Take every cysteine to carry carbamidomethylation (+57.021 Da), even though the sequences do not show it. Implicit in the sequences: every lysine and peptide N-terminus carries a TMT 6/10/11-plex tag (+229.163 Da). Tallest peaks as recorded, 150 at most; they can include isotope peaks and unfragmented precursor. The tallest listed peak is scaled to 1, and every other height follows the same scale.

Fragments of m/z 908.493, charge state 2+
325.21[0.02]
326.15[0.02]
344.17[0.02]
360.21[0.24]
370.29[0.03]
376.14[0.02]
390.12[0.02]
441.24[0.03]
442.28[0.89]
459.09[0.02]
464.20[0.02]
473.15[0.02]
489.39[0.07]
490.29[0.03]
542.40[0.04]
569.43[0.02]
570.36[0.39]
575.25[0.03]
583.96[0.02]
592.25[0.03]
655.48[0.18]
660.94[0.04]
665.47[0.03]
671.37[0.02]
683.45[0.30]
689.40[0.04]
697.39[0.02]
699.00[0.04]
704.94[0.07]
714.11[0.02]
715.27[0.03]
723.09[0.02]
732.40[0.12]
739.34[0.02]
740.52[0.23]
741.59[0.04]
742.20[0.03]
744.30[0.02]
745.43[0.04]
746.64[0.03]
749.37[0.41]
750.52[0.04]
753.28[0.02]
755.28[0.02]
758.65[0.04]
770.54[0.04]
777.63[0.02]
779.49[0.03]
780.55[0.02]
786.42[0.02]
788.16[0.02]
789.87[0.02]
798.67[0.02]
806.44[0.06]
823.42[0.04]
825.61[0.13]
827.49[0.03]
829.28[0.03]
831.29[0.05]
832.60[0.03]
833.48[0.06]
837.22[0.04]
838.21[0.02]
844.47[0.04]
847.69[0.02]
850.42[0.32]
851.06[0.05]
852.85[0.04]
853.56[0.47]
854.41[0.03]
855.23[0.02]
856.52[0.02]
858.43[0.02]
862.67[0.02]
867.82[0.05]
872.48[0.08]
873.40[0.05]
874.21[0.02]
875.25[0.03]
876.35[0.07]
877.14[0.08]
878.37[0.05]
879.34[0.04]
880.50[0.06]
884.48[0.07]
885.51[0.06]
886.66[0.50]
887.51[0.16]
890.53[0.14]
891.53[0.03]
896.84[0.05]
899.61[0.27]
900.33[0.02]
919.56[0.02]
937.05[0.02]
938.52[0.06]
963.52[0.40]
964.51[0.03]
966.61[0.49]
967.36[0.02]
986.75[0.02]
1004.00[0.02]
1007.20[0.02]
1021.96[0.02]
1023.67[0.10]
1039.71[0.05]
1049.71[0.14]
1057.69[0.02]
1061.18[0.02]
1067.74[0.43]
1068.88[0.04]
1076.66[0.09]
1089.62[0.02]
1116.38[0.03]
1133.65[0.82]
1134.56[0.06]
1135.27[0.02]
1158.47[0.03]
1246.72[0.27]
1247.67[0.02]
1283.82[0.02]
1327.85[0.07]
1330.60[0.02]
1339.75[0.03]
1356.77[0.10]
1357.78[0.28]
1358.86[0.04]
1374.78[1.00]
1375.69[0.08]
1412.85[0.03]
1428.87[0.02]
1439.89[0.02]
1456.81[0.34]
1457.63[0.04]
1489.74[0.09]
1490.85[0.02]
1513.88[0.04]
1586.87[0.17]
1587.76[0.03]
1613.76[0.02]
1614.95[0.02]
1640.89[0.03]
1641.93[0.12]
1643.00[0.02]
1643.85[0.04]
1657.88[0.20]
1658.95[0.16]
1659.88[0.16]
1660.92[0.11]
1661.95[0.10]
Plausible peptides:
1. PDQIGIITPYEGQR: 99%
Source protein: Regulator of nonsense transcripts 1 (UPF1, Q92900)
Protein's organism: Homo sapiens
Precursor neutral mass: 1814.971 Da
Residues whose order the peaks leave open: P9-Y10
Peak assignments:
y3 360.21
b2 442.28
y4 489.39
a3 542.40
b3 570.36
a4 655.48
b4-H2O 665.47
b4 683.45
y6-NH3 732.40
b5 740.52
b5 isotope 741.59
y13^2 745.43
y6 749.37
y6 isotope 750.52
a6 825.61
y7-NH3 833.48
y7 850.42
b6 853.56
b6 isotope 854.41
parent-H2O^2 899.61
y8 963.52
y8 isotope 964.51
b7 966.61
a8 1039.71
b8-H2O 1049.71
b8 1067.74
b8 isotope 1068.88
y9 1076.66
y10 1133.65
y10 isotope 1134.56
y11 1246.72
y11 isotope 1247.67
b10 1327.85
y12-H2O 1356.77
y12-NH3 1357.78
y12-NH3 isotope 1358.86
y12 1374.78
y12 isotope 1375.69
a11 1428.87
b11 1456.81
b11 isotope 1457.63
y13 1489.74
y13 isotope 1490.85
b12 1513.88
b13 1641.93
b13 isotope 1643.00

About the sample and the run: The sample under study is from Homo sapiens. The proteins were cleaved with trypsin. Acquisition details: instrument Orbitrap Fusion Lumos, fragmentation CID. Low-resolution MS/MS; allow 0.5 m/z on fragment masses.